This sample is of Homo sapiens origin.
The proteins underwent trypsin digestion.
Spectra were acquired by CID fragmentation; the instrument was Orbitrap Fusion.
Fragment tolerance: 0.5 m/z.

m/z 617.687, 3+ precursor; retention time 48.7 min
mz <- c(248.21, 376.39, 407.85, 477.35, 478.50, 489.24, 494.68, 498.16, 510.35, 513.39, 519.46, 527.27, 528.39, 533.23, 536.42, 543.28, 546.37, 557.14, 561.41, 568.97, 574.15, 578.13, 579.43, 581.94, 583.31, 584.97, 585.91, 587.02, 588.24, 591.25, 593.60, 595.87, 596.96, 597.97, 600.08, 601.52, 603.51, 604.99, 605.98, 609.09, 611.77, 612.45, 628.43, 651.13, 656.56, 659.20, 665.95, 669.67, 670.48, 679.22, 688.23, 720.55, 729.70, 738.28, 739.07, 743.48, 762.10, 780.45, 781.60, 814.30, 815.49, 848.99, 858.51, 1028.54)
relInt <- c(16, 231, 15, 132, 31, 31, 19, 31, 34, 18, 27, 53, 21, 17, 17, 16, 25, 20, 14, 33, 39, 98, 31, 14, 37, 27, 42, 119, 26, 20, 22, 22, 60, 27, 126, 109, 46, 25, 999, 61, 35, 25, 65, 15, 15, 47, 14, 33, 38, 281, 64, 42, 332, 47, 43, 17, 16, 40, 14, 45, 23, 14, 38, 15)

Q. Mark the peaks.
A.
y(1) 376.39
y(2) 477.35
y(4) 679.22
y(5) 780.45
y(7)(2+) 519.46
b(6) 814.30
b(9)(2+) 587.02
b(12)(2+) 738.28
y(3) or b(9)-H2O(2+) 578.13
b(12)-H2O(2+) or b(12)-NH3(2+) 729.70
y(2) isotope 478.50
y(5) isotope 781.60
b(6) isotope 815.49

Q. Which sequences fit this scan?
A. (+229.16)-TSDPLASK(+42.01)TTTTK(+229.16)
Posterior probability: 0.99

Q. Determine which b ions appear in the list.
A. b6, b9 and b12.

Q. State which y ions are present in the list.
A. y1, y2, y4, y5 and y7.

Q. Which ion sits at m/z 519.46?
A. At m/z 519.46: y(7)(2+), corresponding to the last 7 residues (SKTTTTK), charge 2+.